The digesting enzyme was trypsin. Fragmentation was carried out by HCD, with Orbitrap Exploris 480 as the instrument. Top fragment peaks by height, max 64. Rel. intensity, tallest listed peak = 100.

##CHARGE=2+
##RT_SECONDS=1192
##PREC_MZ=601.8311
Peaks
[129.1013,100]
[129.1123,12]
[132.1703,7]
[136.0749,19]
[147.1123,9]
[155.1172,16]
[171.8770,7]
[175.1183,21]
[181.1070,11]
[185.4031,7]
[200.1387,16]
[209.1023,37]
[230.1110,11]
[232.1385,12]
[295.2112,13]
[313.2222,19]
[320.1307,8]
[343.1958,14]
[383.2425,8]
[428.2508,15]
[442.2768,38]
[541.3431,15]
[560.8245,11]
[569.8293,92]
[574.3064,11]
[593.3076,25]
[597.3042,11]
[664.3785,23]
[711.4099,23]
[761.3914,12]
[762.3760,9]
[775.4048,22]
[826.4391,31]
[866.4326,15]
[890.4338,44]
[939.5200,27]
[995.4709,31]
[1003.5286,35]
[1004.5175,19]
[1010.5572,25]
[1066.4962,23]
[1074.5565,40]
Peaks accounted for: [(569.8293, "prec-64^2+"), (890.4338, "y8"), (1074.5565, "y10"), (442.2768, "y4"), (1003.5286, "y9"), (826.4391, "y8-64"), (939.5200, "y9-64"), (593.3076, "prec-17^2+"), (1010.5572, "y10-64"), (711.4099, "y7-64"), (775.4048, "y7"), (175.1183, "y1"), (313.2222, "b3"), (200.1387, "b2"), (541.3431, "y5"), (428.2508, "b4"), (295.2112, "b3-18"), (232.1385, "y2"), (761.3914, "b7"), (129.1123, "imm(R)")]
Top hit: KAIDSM(+15.99)VPIGR
ID confidence: secure
Not ruled out: none
Molecular formula: C51H91N15O16S
Calculated mass: 1201.6489 Da
Precursor mass error: -1.0 ppm
Share of listed intensity explained: 57%
Bonds covered: 8 of 10
Neutral mass: 1201.648 Da
Peptide ends: one end was not made by the enzyme
Residues whose order the peaks leave open: S5-M6, P8-I9